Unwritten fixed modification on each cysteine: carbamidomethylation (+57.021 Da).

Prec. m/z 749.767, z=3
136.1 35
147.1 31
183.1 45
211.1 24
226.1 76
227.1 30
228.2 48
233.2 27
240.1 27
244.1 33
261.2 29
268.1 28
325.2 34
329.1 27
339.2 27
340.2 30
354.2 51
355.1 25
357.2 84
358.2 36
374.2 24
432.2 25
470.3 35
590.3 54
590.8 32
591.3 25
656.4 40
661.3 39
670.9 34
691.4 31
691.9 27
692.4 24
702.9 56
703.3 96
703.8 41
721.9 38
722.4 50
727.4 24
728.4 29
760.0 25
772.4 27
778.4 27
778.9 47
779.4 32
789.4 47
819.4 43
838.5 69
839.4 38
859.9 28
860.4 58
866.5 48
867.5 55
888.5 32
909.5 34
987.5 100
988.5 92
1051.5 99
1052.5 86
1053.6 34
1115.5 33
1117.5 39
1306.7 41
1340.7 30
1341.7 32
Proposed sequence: RGEILSPLPNLDHIYVVLAK
Probability: 90%
Modified residues: none; Formula: C104H171N27O28; Calculated monoisotopic mass: 2246.2787 Da; Matched intensity: 19%; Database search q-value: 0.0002; Organism: Trichodesmium erythraeum; Observed mass: 2246.279 Da; Order not shown by the fragments: R1-S6, P7-L8, P9-H13, V17-A19
Peak annotations: 136.1 [Y immonium] | 147.1 [y1] | 329.1 [b6^2] | 656.4 [b6] | 691.4 [y12^2] | 722.4 [b13^2] | 778.9 [b14^2] | 860.4 [b15^2] | 866.5 [b8] | 909.5 [b16^2] | 1051.5 [b19^2]

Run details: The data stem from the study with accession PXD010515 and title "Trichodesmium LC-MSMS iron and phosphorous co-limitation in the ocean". The origin of the sample is Trichodesmium erythraeum IMS101. Recorded for this sample: strain: IMS101. Protease for the digest: trypsin. Data were collected on Orbitrap Fusion. Fragment m/z values are accurate only to about 0.5.